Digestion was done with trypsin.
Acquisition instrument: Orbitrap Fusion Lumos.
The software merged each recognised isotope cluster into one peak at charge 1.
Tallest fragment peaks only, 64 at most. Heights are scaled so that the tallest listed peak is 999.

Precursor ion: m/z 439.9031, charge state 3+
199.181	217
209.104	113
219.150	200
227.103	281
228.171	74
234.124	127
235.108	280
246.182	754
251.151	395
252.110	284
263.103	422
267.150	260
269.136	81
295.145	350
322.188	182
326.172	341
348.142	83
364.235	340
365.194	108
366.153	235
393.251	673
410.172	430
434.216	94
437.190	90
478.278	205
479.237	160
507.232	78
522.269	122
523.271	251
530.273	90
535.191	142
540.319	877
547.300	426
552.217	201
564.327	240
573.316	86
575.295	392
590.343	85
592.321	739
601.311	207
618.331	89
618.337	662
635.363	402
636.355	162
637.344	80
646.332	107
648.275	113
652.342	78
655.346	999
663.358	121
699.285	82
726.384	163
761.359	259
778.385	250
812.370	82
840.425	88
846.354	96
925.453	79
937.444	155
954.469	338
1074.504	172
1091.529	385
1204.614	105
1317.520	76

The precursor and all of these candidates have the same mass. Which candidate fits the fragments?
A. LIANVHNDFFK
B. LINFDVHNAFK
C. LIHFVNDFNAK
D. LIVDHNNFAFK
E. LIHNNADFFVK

E, LIHNNADFFVK.

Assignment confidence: near certain
Ions assigned: 246.182 (y2), 393.251 (y3), 540.319 (y4), 655.346 (y5), 726.384 (y6), 840.425 (y7), 954.469 (y8), 1091.529 (y9), 1204.614 (y10), 364.235 (b3), 478.278 (b4), 592.321 (b5), 663.358 (b6), 778.385 (b7), 925.453 (b8), 228.171 (y2-H2O), 937.444 (y8-NH3), 1074.504 (y9-NH3), 575.295 (b5-NH3), 646.332 (b6-NH3), 761.359 (b7-NH3), 199.181 (a2), 564.327 (a5), 635.363 (a6), 235.108 (int(DF-CO)), 251.151 (int(IH)), 252.110 (int(HN)), 263.103 (int(DF)), 267.150 (int(FF-CO)), 295.145 (int(FF)), 365.194 (int(IHN)), 366.153 (int(HNN)), 410.172 (int(DFF)), 437.190 (int(HNNA)), 479.237 (int(IHNN))